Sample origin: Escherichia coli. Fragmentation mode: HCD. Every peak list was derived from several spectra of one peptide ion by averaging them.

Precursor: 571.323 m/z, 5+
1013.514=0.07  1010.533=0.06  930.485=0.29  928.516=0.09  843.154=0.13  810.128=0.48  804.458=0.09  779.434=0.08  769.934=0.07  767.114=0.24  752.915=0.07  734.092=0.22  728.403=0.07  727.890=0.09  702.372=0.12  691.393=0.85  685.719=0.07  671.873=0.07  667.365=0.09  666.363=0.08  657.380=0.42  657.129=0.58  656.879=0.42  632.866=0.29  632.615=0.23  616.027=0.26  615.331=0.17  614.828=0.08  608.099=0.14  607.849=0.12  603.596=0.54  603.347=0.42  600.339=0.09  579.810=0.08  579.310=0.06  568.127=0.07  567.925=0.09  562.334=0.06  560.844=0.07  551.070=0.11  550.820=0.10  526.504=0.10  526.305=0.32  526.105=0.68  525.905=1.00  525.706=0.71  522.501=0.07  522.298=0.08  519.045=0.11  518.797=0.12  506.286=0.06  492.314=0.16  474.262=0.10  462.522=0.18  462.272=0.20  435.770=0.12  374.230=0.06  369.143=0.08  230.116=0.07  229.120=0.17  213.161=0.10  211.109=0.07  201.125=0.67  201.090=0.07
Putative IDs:
- EVPVEVKPEVRVEGGQHLNVNVLRR (strong, 90%)
Elemental formula: C124H210N40O37 | Explained intensity: 49% | Bonds covered: 10 of 24 | Protein: Autonomous glycyl radical cofactor (grcA, P68066) | Protein's organism: Escherichia coli
Matched peaks:
  201.125 a2
  211.109 b2-H2O
  229.120 b2
  374.230 y9+++
  435.770 y7++
  492.314 y8++
  506.286 y22^5
  525.706 y23^5
  525.905 y23^5 13C
  526.105 y23^5 13C2
  526.305 y23^5 13C3
  560.844 y9++
  567.925 parent-NH3^5
  568.127 parent-NH3^5 13C
  616.027 y16+++
  691.393 y18+++
  734.092 y19+++
  767.114 y20+++
  810.128 y21+++
  843.154 y22+++